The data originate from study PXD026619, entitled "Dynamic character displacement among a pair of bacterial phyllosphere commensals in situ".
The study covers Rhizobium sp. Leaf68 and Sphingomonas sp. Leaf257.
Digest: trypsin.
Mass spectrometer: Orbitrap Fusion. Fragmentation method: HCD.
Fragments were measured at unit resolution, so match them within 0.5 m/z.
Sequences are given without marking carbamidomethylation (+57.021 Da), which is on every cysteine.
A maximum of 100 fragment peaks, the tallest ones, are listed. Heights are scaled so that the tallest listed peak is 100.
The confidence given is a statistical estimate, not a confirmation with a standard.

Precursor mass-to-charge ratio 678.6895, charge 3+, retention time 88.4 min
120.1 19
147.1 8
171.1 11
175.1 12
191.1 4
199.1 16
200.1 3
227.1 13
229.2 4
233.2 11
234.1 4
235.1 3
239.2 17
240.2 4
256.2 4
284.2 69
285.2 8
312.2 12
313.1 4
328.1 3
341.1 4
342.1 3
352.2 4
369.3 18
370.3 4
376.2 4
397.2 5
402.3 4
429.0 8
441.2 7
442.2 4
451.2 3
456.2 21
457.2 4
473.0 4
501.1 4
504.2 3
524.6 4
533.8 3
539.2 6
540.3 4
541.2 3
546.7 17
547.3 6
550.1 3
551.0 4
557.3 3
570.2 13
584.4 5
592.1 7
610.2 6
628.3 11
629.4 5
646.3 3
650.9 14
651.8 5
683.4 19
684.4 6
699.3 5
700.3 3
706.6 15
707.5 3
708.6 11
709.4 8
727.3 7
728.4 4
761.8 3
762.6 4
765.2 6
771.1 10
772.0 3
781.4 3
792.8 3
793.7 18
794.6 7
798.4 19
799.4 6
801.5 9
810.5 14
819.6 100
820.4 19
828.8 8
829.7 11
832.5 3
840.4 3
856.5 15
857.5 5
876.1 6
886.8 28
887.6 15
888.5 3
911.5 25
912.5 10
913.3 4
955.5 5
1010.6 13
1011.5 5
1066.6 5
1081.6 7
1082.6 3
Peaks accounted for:
  175.1 y1 +R
  312.2 y2 +H
  441.2 y3 +E
  570.2 y4 +E
  683.4 y5 +L
  798.4 y6 +D
  911.5 y7 +L
  456.2 y7(2+)
  1010.6 y8 +V
  1081.6 y9 +A
  706.6 y13(2+)
  771.1 y14(2+) +E
  819.6 y15(2+) +P
  546.7 y15(3+)
  876.1 y16(2+) +L
  171.1 b2 +LG
  284.2 b3 +L
  397.2 b4 +L
  810.5 y15-H2O(2+)
  256.2 a3
  369.3 a4 or b8(2+)
  684.4 y5 13C
  799.4 y6 13C
  912.5 y7 13C
  1011.5 y8 13C
  1082.6 y9 13C
Interpretation: LGLLPEGGDTAVLDLEEHR
Certainty: 0.99
Precursor error: +1.8 ppm
Share of listed intensity explained: 48%
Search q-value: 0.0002
Source protein: Phosphoribosylaminoimidazole-succinocarboxamide synthase (purC, A0A147I058)
Location: 236-254
Measured neutral mass: 2033.047 Da